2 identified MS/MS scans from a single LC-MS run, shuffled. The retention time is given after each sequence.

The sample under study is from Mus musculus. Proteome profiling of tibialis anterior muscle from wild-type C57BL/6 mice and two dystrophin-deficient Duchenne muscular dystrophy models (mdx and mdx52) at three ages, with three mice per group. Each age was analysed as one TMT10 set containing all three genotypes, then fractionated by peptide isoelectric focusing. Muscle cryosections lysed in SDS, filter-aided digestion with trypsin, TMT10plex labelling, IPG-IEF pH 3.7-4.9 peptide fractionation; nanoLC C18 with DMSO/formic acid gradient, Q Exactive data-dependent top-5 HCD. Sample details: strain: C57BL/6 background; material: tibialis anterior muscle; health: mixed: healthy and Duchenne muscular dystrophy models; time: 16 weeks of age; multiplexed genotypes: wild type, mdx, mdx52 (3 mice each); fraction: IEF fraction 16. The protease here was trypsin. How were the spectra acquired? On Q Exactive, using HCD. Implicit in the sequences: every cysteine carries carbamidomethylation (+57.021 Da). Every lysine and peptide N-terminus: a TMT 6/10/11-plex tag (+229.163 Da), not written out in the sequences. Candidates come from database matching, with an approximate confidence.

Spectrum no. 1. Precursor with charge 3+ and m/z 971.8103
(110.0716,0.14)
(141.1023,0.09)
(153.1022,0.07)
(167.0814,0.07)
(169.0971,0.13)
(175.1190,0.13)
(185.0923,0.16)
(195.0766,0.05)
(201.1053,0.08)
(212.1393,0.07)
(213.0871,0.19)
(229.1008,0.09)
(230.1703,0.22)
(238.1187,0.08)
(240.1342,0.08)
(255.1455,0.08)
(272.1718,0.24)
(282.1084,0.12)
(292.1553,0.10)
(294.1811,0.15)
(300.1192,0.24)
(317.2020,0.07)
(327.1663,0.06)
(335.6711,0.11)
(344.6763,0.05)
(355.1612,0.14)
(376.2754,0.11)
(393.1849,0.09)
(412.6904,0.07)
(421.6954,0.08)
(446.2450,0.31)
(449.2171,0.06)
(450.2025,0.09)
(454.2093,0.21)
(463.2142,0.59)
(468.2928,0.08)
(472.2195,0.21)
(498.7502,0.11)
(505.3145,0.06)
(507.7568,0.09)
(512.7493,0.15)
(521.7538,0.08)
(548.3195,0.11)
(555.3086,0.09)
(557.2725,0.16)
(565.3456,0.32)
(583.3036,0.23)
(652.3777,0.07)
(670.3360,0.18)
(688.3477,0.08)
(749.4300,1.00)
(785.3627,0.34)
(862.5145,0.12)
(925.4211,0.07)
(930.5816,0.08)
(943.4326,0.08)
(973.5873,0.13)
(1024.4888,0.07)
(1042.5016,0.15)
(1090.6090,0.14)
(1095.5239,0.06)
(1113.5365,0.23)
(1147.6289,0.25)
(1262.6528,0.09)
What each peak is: immonium H = 110.0716, internal AP-CO = 141.1023, internal SP-H2O = 167.0814, internal AP = 169.0971, y1 = 175.1190, internal SP = 185.0923, internal PM-CO = 201.1053, internal PD = 213.0871, internal PM = 229.1008, intact tag = 230.1703, internal PAA = 240.1342, y2-NH3 = 255.1455, y2 = 272.1718, internal PDS-H2O = 282.1084, b3++ = 292.1553, internal PPV = 294.1811, internal PDS = 300.1192, b1 = 317.2020, internal SPAA = 327.1663, b4++ = 335.6711, internal PAAD = 355.1612, b5++ = 393.1849, b6-H2O++ = 412.6904, b6++ = 421.6954, b2 = 446.2450, b7-H2O++ = 463.2142, y4 = 468.2928, b7++ = 472.2195, b8-H2O++ = 512.7493, b8++ = 521.7538, y5-NH3 = 548.3195, a3 = 555.3086, b9++ = 557.2725, y5 = 565.3456, b3 = 583.3036, y6 = 652.3777, b4 = 670.3360, y7 = 749.4300, b5 = 785.3627, y8 = 862.5145, b7-H2O = 925.4211, b7 = 943.4326, b8-H2O = 1024.4888, b8 = 1042.5016, y10 = 1090.6090, b9-H2O = 1095.5239, b9 = 1113.5365, y11 = 1147.6289, y12 = 1262.6528
Potential peptides:
1. SEHSN[Deamidated]GTVAPDSPAADGPMLPSPPVPR (0.99)
RT (min): 48.0

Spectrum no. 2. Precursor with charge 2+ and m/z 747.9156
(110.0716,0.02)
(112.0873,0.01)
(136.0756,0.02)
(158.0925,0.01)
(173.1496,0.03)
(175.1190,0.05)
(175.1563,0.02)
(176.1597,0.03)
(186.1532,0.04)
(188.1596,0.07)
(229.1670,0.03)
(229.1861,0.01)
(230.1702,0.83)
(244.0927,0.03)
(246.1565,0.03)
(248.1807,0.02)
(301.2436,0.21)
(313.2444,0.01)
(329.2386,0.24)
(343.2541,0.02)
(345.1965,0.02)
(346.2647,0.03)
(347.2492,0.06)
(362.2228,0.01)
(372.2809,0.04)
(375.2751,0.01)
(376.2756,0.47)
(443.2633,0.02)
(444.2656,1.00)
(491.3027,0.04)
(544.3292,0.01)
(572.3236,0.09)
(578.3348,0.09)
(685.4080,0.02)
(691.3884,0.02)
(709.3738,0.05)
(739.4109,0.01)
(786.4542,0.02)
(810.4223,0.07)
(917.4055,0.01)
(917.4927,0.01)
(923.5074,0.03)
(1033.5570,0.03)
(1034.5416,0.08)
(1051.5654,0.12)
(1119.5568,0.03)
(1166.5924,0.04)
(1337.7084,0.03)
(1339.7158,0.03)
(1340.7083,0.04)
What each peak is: intact tag = 230.1702, internal N[Deamidated]Q = 244.0927, a1 = 301.2436, b1 = 329.2386, y1 = 376.2756, b2 = 444.2656, y2 = 491.3027, a3 = 544.3292, b3 = 572.3236, y3 = 578.3348, b4 = 685.4080, y4 = 709.3738, b5 = 786.4542, y5 = 810.4223, b6 = 917.4927, y6 = 923.5074, y7-H2O = 1033.5570, y7-NH3 = 1034.5416, y7 = 1051.5654, b8 = 1119.5568, y8 = 1166.5924
Potential peptides:
1. VN[Deamidated]QITMSDK (0.99)
RT (min): 41.3